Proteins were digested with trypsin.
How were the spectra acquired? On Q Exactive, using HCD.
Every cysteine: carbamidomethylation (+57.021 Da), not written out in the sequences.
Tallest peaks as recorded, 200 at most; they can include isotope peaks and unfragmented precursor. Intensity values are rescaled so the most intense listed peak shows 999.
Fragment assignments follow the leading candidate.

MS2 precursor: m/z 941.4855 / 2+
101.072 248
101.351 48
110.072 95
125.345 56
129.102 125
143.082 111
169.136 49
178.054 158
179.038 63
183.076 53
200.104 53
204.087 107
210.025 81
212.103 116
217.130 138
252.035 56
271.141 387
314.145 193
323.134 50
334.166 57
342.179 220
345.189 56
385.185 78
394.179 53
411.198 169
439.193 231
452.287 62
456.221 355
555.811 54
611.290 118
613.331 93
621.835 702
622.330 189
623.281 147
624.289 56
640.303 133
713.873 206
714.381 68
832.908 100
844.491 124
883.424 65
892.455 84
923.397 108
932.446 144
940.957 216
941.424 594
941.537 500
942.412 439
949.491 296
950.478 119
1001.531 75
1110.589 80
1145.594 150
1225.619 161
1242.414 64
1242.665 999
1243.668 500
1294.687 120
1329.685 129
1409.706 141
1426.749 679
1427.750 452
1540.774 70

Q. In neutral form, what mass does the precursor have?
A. The neutral mass is 1880.956 Da, from (m/z − 1.00728) × 2.

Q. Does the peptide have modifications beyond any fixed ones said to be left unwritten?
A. Modifications to report: none.

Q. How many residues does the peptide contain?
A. A total of 20 residues.

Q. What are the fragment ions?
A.
101.072 imm. Q
110.072 imm. H
143.082 b_2
200.104 internal AQ
212.103 internal NP
271.141 b_3
314.145 internal QAN
342.179 b_4
385.185 internal AQAN
411.198 internal QANP
439.193 b_5-NH3
456.221 b_5
611.290 y_6
613.331 y_13-NH3++
621.835 y_13++
623.281 b_7-NH3
624.289 b_7-NH3 13C
640.303 b_7
713.873 y_15++
714.381 y_15++ 13C
892.455 y_9
932.446 y_10-NH3
949.491 y_10
1145.594 y_12
1225.619 y_13-NH3
1242.665 y_13
1243.668 y_13 13C
1329.685 y_14
1409.706 y_15-NH3
1426.749 y_15
1427.750 y_15 13C
1540.774 y_16

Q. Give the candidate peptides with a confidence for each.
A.
- AAQANPSPPVGPALGQHGVN, probability 0.99

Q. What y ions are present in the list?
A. y6, y9, y10, y12, y13, y14, y15 and y16.

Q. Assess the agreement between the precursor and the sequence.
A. Theoretical m/z = 941.4819, thus error = +3.8 ppm.